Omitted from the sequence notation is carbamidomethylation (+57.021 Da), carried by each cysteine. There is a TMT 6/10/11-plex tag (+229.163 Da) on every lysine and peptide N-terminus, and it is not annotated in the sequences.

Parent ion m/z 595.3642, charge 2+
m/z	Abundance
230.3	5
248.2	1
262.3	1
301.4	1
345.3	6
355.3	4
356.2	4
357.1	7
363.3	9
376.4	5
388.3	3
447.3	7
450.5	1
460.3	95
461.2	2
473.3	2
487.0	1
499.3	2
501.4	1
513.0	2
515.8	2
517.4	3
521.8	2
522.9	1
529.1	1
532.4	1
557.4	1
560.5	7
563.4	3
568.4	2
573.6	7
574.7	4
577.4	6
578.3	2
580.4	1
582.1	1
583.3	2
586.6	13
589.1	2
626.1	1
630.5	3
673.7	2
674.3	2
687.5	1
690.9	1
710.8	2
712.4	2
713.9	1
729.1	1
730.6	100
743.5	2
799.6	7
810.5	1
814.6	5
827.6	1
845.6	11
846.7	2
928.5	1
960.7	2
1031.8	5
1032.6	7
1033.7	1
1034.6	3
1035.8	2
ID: DDGILAK, 0.99
Modified residues: only the fixed ones
Elemental formula: C47[13C]8H94N10[15N]2O16
Error: +1.6 ppm
Share of listed intensity explained: 67%
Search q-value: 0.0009
Protein: Pyruvate dehydrogenase protein X component, mitochondrial (Pdhx, Q8BKZ9)
Organism: Mus musculus
Measured neutral mass: 1188.714 Da
Cleavage: one end was not made by the enzyme
Residues whose order the peaks leave open: none
Annotated peaks: b1+ (345.3), y1+ (376.4), y2+ (447.3), b2+ (460.3), b2+ isotope (461.2), b3+ (517.4), y3+ (560.5), precursor-H2O++ (586.6), b4+ (630.5), y5+ (730.6), b6+ (814.6), y6+ (845.6), y6+ isotope (846.7)

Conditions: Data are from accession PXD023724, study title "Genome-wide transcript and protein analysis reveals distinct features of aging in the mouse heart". Species sampled: Mus musculus. Recorded for this sample: strain: Diversity Outbred; material: heart; mixed in run: 10 mice of ages 6, 12 and 18 months, both sexes. Cleavage enzyme: trypsin. Which instrument and fragmentation? Orbitrap Fusion and CID. Expect fragment mass errors of up to 0.5 m/z.